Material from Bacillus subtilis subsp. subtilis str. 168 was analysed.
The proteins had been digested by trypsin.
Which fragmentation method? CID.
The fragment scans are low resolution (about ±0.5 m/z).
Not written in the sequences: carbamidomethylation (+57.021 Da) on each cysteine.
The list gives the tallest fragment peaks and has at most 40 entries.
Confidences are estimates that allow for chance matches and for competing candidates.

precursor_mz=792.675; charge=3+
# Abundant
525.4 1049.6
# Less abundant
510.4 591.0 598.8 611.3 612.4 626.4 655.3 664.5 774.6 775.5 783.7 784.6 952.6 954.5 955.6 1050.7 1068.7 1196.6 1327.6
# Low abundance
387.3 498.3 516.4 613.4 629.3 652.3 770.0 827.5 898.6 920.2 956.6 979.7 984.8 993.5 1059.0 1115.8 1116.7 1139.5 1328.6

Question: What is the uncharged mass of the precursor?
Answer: Mass (neutral) 2375.003 Da, computed as (m/z − 1.00728) × 3.

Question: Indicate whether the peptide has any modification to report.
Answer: No modification to report.

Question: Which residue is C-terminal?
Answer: K, lysine.

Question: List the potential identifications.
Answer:
1. FREGTDDEMDMPNWNFMLK, 0.99

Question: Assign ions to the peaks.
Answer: y8 1049.6, y8^2 525.4, y8 13C 1050.7, b11^2 664.5, b11 1327.6, b10^2 598.8, y9^2 591.0, b11-H2O^2 655.3, y7 952.6, b10 1196.6, b18^2 1115.8, b13^2 770.0, b11 13C 1328.6, b16^2 993.5, b15^2 920.2, y5 652.3, b17^2 1059.0

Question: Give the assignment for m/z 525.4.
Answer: m/z 525.4 = y8^2; the last 8 residues (PNWNFMLK), charge 2+.